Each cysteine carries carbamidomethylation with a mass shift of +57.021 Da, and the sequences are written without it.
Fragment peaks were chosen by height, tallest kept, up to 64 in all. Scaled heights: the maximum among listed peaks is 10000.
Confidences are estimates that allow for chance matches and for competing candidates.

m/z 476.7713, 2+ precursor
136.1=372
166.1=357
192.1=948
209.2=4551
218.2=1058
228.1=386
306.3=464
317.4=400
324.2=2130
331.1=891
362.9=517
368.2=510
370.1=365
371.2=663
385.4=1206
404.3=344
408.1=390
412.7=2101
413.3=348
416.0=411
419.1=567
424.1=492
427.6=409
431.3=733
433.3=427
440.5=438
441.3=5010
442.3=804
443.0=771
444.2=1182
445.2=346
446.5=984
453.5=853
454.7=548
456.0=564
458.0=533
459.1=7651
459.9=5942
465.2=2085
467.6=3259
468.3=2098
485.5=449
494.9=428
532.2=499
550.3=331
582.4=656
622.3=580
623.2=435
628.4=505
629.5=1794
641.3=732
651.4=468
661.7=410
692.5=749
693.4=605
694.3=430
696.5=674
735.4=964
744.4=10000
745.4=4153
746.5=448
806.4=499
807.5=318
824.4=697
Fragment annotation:
m/z 218.2: y2 +AK
m/z 331.1: y3 +I
m/z 629.5: y6 +AQV
m/z 744.4: y7 +D
m/z 441.3: y8 2+ +H
m/z 209.2: b2 +AH
m/z 324.2: b3 +D
m/z 622.3: b6 +AQV
m/z 735.4: b7 +I
m/z 806.4: b8 +A
m/z 413.3: y4-NH3
m/z 192.1: b2-NH3
m/z 467.6: precursor-H2O 2+
m/z 745.4: y7 isotope
m/z 807.5: b8 isotope
Possible peptides: {"AHDAQVIAK": 0.98}
Mods: none
Calculated monoisotopic mass: 951.5138 Da
Precursor error: +15.0 ppm
Explained intensity: 45%
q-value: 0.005

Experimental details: Sample conditions: organism: Azotobacter chroococcum; strain: NCIMB 8003; material: cells. Digestion: trypsin. Recorded with CID fragmentation (instrument: Orbitrap Fusion). Fragment masses are of low resolution, good to about 0.5 m/z.